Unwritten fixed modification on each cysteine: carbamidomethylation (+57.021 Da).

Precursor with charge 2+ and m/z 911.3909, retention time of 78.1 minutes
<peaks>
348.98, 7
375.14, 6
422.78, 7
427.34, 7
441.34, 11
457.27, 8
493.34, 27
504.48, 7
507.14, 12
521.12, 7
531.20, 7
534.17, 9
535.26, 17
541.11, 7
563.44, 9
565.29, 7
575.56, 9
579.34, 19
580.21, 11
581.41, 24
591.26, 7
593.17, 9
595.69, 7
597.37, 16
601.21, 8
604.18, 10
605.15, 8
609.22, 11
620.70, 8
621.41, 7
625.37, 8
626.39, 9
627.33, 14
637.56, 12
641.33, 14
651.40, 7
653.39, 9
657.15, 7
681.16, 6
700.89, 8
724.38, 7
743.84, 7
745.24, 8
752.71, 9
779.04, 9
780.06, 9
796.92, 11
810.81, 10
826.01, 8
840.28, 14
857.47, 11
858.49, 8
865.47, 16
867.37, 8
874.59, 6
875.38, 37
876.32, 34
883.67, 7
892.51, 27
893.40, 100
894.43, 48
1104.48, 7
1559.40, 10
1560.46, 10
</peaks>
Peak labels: b(8) (867.37); b(14) (1559.40); b(5)-NH3 (457.27); a(7) (724.38); b(14) isotope (1560.46)
ID: (-17.03)-QPPAPDYDSFDDDIPF, probability 60%
Observed mass: 1820.767 Da

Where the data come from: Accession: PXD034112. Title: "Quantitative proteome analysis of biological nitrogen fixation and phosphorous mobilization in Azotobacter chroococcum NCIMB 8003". Protein cleavage by trypsin. Instrument used: Orbitrap Fusion. Fragmentation used: CID. Fragment tolerance: 0.5 m/z.